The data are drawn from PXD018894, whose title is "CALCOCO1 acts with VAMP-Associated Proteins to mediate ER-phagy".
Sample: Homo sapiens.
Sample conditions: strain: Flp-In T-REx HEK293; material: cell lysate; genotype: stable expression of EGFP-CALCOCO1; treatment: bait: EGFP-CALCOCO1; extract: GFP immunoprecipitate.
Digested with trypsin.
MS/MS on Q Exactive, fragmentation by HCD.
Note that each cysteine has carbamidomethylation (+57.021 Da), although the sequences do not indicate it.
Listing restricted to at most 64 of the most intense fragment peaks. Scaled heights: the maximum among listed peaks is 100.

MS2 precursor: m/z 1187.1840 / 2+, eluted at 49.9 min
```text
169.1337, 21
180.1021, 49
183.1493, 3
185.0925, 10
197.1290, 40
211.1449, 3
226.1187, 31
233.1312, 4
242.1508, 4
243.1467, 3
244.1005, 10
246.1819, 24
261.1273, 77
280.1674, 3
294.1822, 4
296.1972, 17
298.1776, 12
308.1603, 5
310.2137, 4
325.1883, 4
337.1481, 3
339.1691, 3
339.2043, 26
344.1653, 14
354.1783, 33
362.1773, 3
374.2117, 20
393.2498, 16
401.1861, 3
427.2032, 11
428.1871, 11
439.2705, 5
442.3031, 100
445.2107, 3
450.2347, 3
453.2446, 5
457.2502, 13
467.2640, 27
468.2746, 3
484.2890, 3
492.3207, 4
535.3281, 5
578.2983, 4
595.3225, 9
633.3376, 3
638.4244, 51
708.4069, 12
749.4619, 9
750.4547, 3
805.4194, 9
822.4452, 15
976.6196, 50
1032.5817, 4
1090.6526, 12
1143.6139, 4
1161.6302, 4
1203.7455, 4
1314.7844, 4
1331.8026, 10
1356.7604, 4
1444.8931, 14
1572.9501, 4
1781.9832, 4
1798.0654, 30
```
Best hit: IM(+15.99)LTTPQQIQLNPLQPVPVVK [high]
Modified residues: oxidation on M2
Elemental formula: C108H185N27O30S
Monoisotopic mass: 2372.3501 Da
Precursor error: +1.4 ppm
Share of listed intensity explained: 75%
Cleavages seen: 11 of 20
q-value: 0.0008
Precursor neutral mass: 2372.353 Da
What each peak is: y2+ = 246.18, y4+ = 442.30, y6+ = 638.42, y9+ = 976.62, y11+ = 1203.75, y12+ = 1331.80, y13+ = 1444.89, y14+ = 1572.95, y16+ = 1798.07, b2+ = 261.13, b3+ = 374.21, y7-NH3+ = 749.46, y12-NH3+ = 1314.78, b2-CH4SO+ = 197.13, b3-CH4SO+ = 310.21, b4-H2O+ = 457.25, a2+ = 233.13, int(PL-CO) = 183.15, int(PL) = 211.14, int(PQ) = 226.12, int(QI) = 242.15, int(PVP) = 294.18, int(VPV) = 296.20, int(LNP) = 325.19, int(PLQ) = 339.20, int(M(+15.99)LT-H2O) = 344.17, int(PQQ) = 354.18, int(M(+15.99)LT) = 362.18, int(PVPV) = 393.25, int(QLNP) = 453.24, int(PQQI) = 467.26, int(PVPVV) = 492.32, int(PLQPV) = 535.33, int(PQQIQ) = 595.32, int(PQQIQL) = 708.41